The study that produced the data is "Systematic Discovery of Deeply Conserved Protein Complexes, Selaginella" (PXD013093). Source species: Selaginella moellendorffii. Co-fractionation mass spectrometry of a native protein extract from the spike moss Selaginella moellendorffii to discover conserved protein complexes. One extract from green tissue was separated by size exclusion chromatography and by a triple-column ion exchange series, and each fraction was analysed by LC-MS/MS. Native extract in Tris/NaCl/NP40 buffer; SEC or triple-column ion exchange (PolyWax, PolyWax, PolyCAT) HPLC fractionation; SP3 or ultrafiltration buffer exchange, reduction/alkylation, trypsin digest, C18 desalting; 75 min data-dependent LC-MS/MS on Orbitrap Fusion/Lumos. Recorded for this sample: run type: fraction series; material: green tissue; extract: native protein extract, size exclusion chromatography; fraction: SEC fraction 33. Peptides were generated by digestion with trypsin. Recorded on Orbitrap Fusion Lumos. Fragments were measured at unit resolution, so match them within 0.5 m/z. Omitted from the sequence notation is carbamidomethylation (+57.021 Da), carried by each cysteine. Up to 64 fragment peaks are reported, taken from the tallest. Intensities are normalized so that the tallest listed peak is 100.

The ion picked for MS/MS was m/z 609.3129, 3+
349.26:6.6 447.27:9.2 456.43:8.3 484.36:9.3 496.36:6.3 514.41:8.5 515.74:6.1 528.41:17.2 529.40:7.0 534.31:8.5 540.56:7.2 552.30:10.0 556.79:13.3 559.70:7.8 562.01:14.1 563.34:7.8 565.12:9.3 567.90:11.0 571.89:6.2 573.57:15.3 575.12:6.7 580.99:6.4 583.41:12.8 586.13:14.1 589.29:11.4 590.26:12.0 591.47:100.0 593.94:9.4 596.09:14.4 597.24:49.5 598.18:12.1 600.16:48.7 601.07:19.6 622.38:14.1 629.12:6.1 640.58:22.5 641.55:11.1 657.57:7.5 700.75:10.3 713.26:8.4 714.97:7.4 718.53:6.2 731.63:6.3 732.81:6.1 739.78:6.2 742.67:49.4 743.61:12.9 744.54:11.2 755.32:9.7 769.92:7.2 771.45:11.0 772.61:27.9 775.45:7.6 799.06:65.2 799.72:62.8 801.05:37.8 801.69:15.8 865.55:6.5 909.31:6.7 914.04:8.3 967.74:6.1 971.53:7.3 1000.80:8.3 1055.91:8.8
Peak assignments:
349.26,y3 +SSR
496.36,y4 +F
583.41,y5 +S
484.36,y9^2
742.67,y14^2
799.06,y15^2 +L
563.34,b5
528.41,b10^2
593.94,b11^2 +M
622.38,b12^2 or y6-H2O
771.45,y7 or b7-NH3
Possible identities:
  TQLGYKPAPVMGSFSSR: 0.99
Molecular formula: C81H128N22O24S; Calculated monoisotopic mass: 1824.9193 Da; Precursor error: -1.3 ppm; Backbone bonds with an ion: 9 of 16; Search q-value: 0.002; Observed mass: 1824.917 Da; Order taken from the database: T1-Q2, G4-Y5, K6-A8, P9-V10, S15-R17